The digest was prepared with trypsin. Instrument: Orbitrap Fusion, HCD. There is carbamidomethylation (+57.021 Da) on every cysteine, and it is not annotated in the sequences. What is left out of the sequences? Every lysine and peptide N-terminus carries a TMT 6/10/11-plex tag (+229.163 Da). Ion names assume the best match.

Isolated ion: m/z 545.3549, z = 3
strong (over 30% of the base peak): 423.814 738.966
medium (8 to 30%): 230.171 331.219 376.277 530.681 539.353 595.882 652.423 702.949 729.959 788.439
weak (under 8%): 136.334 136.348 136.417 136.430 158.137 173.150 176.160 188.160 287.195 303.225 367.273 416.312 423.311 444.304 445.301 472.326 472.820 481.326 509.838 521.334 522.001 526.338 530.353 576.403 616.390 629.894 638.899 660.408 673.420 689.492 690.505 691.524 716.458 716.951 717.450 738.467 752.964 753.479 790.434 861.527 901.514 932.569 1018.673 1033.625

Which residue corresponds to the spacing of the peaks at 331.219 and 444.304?
The spacing of 113.085 matches leucine or isoleucine (L/I), whose residue mass is 113.084.

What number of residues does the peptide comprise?
Its length is 9 residues.

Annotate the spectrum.
230.171 = tag ion, 303.225 = a1, 331.219 = b1, 367.273 = y2²⁺, 376.277 = y1, 416.312 = a2, 423.814 = y3²⁺, 444.304 = b2, 472.326 = y4-H2O²⁺, 481.326 = y4²⁺, 509.838 = y5²⁺, 539.353 = precursor-H2O³⁺, 595.882 = y7²⁺, 616.390 = b4, 629.894 = b8²⁺, 652.423 = y8²⁺, 788.439 = b6, 1018.673 = y5

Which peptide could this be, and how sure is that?
TLTAGDLKK [almost certain]

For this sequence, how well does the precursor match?
Error in ppm: +2.8 (calculated m/z 545.3534).

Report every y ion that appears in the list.
y1, y2, y3, y4, y5, y7 and y8.

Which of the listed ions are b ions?
b1, b2, b4, b6 and b8.